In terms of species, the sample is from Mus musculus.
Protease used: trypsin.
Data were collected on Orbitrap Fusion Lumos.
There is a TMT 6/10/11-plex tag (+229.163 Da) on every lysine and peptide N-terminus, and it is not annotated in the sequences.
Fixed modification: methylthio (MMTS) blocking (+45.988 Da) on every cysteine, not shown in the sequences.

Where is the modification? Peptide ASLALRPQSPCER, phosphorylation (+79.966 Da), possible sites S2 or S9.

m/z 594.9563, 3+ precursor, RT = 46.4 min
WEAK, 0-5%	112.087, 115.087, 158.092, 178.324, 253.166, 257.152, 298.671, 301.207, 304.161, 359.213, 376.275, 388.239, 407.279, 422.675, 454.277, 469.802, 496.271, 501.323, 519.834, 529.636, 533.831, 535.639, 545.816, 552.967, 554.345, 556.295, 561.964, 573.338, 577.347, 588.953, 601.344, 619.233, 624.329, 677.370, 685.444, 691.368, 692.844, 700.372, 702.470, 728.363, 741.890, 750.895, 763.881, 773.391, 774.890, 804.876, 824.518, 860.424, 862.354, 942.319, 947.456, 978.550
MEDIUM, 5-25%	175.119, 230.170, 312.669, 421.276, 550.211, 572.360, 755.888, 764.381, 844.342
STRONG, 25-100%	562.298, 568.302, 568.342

What is seen for b6++ at 421.276, b8++ at 533.831 and b4+ at 572.360 fits S9 and does not fit S2. Site: S9. Peptide: ASLALRPQS[+79.9663]PCER.

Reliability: confident
What each peak is: [(175.119, "y1+"), (304.161, "y2+"), (550.211, "y4+"), (942.319, "y7+"), (301.207, "b1+"), (388.239, "b2+"), (501.323, "b3+"), (572.360, "b4+"), (685.444, "b5+"), (421.276, "b6++"), (469.802, "b7++"), (533.831, "b8++"), (804.876, "b12++"), (158.092, "y1-NH3+"), (619.233, "y5-H3PO4+"), (844.342, "y7-H3PO4+"), (422.675, "y7-H3PO4++"), (692.844, "y12-H3PO4++"), (554.345, "b4-H2O+"), (824.518, "b6-NH3+"), (568.342, "b9-H3PO4++"), (691.368, "b11-H3PO4++"), (755.888, "b12-H3PO4++"), (562.298, "p-H3PO4+++"), (588.953, "p-H2O+++"), (112.087, "immonium R-NH3"), (230.170, "whole tag")]